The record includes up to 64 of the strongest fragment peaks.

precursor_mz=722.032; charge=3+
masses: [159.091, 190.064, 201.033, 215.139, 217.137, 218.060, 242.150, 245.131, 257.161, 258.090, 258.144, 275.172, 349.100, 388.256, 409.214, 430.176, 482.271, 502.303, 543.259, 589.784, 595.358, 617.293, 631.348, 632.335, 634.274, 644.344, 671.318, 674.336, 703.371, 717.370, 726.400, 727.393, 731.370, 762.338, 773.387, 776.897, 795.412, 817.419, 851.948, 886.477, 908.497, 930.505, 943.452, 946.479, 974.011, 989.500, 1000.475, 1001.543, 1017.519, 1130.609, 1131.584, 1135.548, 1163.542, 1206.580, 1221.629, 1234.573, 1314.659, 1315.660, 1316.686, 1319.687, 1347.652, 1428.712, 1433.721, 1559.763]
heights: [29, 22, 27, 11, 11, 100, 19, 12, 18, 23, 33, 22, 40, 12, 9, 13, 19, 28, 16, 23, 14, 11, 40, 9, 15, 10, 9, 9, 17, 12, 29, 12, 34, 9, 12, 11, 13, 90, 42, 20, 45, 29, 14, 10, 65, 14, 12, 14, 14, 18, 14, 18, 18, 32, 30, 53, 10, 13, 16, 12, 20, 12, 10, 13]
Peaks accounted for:
275.172	y2
388.256	y3
502.303	y4
631.348	y5
817.419	y6
409.214	y6^2
930.505	y7
1001.543	y8
1221.629	y10
1433.721	y12
795.412	y13^2
851.948	y14^2
908.497	y15^2
974.011	y16^2
218.060	b2
349.100	b3
731.370	b6
943.452	b8
1000.475	b9
1163.542	b10
1234.573	b11
1347.652	b12
674.336	b12^2
257.161	y2-18
258.144	y2-17
190.064	a2
703.371	a6
1135.548	a10
1206.580	a11
217.137	int. MI-28
242.150	int. IQ
245.131	int. MI
430.176	int. WEN
482.271	int. LRPN[Deamidated]
543.259	int. IWEN
617.293	int. PN[Deamidated]GYAI
159.091	imm. W
Peptide: GC[Carbamidomethyl]MILRPN[Deamidated]GYAIWENIQK (confident)
Elemental formula: C96H150N26O27S2 | Backbone bonds with an ion: 14 of 17 | Protein: Proline--tRNA ligase (proS, B0MEL1) | Position in protein: 39-56 | Taxon: Anaerostipes caccae | Order not shown by the fragments: G1-C2, P7-N8, Q17-K18

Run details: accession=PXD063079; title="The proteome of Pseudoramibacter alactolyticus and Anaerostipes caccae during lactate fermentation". Organisms in this study: Anaerostipes caccae and Pseudoramibacter alactolyticus. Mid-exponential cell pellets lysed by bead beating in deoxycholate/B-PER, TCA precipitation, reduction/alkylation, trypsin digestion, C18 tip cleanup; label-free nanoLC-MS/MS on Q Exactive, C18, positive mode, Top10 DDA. Sample details: material: cells; time: mid-exponential phase. The protein sample was treated with trypsin for digestion. The peptide ions were fragmented by HCD; the mass spectrometer was Q Exactive.